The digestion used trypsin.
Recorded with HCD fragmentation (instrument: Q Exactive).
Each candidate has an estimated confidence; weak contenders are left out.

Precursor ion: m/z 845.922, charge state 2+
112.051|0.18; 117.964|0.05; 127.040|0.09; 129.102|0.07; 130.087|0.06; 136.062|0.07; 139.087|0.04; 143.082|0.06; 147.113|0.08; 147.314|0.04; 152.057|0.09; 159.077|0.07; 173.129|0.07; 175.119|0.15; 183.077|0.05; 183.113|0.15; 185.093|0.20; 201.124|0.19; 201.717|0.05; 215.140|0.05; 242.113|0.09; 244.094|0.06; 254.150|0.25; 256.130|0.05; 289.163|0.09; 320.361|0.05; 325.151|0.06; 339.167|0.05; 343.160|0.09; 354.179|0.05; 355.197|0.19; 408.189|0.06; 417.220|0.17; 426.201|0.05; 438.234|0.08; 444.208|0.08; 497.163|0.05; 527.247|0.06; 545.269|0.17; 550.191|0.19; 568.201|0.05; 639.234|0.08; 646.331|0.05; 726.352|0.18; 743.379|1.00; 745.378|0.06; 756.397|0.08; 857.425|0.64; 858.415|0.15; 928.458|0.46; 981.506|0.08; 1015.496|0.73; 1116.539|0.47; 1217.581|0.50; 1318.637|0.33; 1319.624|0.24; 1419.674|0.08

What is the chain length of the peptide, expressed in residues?
Residues: 16.

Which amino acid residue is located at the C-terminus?
Arginine, R.

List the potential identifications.
ISATTTTSANPTQQNR, probability 99%

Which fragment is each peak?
{"159.077": "internal SA", "173.129": "a2", "175.119": "y1", "183.113": "b2-H2O", "201.124": "b2", "254.150": "b3-H2O", "289.163": "y2", "355.197": "b4-H2O", "417.220": "y3", "646.331": "y5", "726.352": "y6-NH3", "743.379": "y6", "745.378": "b8-H2O", "857.425": "y7", "928.458": "y8", "1015.496": "y9", "1116.539": "y10", "1217.581": "y11", "1318.637": "y12", "1419.674": "y13"}

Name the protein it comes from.
Polymerase (DNA-directed), delta interacting protein 2, isoform B (POLDIP2, Q8IPQ6), residues 109 to 124.

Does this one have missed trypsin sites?
None were missed.

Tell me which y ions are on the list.
y1, y2, y3, y5, y6, y7, y8, y9, y10, y11, y12 and y13.